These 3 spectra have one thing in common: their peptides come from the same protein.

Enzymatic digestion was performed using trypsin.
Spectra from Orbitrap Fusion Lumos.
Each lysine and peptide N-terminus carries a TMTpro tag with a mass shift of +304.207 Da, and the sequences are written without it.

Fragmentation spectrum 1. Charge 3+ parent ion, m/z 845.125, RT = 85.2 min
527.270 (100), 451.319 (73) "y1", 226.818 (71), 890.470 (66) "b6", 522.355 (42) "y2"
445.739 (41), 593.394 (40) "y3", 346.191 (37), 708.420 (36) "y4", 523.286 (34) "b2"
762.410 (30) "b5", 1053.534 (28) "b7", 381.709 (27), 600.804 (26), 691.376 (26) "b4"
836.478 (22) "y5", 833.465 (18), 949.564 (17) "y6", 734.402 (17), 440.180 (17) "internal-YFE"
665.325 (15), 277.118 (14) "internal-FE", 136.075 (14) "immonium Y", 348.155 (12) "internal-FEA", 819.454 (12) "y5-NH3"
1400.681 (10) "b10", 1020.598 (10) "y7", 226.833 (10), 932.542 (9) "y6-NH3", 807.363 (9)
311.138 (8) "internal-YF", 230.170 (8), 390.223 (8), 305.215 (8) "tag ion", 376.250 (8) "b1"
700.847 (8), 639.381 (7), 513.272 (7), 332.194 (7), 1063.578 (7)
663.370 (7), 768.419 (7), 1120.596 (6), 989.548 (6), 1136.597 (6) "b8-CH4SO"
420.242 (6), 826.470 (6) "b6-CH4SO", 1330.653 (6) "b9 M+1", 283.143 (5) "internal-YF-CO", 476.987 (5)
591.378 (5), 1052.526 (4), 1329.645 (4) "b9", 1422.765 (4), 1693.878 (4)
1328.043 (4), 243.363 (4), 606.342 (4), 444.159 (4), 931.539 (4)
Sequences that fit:
  AM(ox)PAAQYFEAIALQDAAK (prob. 0.99)

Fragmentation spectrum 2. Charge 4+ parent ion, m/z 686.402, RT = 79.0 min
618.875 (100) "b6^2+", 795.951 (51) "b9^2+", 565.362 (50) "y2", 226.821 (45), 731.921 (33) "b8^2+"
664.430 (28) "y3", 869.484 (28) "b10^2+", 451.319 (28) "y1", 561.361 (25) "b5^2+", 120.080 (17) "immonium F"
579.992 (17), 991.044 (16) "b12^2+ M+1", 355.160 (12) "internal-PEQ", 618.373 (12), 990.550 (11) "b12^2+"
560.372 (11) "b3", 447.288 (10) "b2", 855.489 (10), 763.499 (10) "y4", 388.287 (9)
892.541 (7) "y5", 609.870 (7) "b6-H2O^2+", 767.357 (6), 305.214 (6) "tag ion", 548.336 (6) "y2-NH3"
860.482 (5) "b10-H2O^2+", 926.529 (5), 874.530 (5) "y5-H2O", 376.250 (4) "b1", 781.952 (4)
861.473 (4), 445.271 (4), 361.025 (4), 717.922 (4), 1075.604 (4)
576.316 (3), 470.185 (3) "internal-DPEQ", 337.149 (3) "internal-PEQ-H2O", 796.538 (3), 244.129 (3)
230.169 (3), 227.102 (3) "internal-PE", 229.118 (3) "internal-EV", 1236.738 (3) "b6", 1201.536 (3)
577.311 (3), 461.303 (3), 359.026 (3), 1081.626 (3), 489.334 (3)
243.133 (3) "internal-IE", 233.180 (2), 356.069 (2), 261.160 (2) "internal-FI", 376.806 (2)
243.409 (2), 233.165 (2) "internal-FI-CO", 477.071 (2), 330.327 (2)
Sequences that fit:
  AAIEKDPEQFIEVVNK (prob. 0.99)

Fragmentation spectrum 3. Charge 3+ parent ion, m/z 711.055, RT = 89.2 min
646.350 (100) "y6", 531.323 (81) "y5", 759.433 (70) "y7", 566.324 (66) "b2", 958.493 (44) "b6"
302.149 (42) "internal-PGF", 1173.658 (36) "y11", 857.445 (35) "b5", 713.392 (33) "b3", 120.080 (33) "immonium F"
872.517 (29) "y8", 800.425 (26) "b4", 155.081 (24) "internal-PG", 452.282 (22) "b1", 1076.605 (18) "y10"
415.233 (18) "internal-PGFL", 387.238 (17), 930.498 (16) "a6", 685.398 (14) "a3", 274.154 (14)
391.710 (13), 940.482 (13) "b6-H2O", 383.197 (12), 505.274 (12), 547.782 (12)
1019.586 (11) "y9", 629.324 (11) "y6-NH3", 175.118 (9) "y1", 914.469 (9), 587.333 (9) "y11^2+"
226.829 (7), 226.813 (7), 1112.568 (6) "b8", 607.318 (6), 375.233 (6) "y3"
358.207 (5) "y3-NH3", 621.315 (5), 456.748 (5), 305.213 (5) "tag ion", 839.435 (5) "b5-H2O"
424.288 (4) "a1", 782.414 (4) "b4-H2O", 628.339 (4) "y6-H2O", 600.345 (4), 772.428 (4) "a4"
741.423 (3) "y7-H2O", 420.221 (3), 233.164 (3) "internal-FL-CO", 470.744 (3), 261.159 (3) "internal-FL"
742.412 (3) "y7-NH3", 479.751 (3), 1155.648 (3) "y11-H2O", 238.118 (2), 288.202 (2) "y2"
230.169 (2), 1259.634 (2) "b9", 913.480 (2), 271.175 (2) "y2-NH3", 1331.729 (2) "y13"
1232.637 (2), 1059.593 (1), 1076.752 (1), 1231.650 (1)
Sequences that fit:
  FNFSGTPGFLIN(deam)GVSLR (prob. 0.99)

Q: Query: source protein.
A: Disulfide interchange protein (Bd0789, Q6MPQ8).

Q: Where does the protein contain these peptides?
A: AAIEKDPEQFIEVVNK (39-54), AMPAAQYFEAIALQDAAK (147-164), FNFSGTPGFLINGVSLR (224-240).

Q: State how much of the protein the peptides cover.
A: Covered residues: 51/260 (20%).